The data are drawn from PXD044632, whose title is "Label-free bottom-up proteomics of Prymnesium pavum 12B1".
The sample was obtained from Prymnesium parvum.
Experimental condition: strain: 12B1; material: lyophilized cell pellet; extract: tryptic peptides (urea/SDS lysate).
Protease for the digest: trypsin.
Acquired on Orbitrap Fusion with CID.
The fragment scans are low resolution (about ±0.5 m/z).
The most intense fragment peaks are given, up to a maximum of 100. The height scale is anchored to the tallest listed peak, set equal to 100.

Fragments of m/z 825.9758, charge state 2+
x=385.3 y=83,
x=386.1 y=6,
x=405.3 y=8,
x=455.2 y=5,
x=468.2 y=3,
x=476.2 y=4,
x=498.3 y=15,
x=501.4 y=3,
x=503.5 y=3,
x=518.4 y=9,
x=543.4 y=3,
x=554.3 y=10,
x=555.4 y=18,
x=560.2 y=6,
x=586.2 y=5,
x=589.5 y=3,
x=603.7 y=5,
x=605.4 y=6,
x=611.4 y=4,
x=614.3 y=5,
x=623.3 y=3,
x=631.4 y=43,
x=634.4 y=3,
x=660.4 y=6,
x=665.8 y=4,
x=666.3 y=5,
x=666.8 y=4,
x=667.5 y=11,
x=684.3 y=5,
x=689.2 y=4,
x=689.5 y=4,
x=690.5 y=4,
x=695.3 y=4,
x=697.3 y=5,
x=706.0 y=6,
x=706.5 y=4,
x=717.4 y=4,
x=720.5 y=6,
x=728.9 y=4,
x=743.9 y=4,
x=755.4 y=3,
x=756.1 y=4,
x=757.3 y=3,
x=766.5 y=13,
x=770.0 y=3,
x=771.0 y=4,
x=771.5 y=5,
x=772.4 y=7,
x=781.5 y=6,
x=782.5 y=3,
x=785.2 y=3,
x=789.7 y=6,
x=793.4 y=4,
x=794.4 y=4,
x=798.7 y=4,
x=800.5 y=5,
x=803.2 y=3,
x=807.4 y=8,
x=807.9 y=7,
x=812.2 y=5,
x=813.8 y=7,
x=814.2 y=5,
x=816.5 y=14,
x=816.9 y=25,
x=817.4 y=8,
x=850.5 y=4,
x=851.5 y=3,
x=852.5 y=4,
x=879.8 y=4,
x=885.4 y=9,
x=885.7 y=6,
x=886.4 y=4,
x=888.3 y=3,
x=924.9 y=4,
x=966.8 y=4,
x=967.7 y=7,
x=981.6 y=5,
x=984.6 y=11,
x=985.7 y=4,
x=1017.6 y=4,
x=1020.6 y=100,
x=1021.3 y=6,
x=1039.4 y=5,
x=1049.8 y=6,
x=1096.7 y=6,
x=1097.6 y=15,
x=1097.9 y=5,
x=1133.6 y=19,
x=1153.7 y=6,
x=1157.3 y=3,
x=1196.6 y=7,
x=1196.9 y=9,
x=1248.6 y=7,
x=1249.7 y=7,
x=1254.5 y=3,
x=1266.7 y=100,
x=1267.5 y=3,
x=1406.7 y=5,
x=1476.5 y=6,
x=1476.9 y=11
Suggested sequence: GVQGIVIVNSEGIPIR, 0.99
Monoisotopic mass: 1649.9465 Da
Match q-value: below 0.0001
Protein match: Dynein light chain roadblock (AB1Y20_003517, A0AB34J6V7)
Protein positions: 16-31
Precursor neutral mass: 1649.937 Da
Order not fixed by the main ion series: G1-I5, P14-I15
Interpreted peaks: 385.3 = y3, 498.3 = y4, 555.4 = y5, 771.5 = y7, 885.4 = y8, 984.6 = y9, 1097.6 = y10, 1196.9 = y11, 455.2 = b5, 554.3 = b6, 667.5 = b7, 766.5 = b8, 967.7 = b10, 1096.7 = b11, 1153.7 = b12, 1266.7 = b13, 1476.9 = b15, 1249.7 = b13-NH3, 816.9 = prec-H2O++, 386.1 = y3 M+1, 985.7 = y9 M+1